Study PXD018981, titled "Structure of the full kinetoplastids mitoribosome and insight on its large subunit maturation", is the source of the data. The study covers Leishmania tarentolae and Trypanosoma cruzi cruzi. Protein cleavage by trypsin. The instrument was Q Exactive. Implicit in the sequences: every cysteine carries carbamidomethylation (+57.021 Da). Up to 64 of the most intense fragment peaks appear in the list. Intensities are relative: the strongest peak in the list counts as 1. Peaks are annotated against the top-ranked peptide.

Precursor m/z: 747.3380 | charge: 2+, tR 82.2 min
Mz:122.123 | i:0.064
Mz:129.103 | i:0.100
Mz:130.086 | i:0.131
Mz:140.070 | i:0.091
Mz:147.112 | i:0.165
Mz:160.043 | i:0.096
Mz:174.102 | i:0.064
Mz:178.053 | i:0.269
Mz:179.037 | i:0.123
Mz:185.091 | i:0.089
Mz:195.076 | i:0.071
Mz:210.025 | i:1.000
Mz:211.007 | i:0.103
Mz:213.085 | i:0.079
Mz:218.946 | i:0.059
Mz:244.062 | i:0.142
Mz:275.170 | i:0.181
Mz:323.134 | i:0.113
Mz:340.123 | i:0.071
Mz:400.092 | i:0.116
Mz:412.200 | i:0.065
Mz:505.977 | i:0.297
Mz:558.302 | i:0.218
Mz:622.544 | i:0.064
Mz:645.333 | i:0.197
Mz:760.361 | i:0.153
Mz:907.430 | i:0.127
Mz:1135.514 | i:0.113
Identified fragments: y1 (147.112), y2 (275.170), y4 (558.302), y5 (645.333), y6 (760.361), y7 (907.430), y9 (1135.514), y1-H2O (129.103), y1-NH3 (130.086), b2-H2O (213.085), int PWQ (412.200)
Ranking:
1. ETQNNFDSPWQK 99%
Modifications: none
Theoretical neutral mass: 1492.6583 Da
Cleavages seen: 7 of 11
Protein match: Uncharacterized protein (C3747_240g56, A0A2V2VQD6)
Protein's organism: Trypanosoma cruzi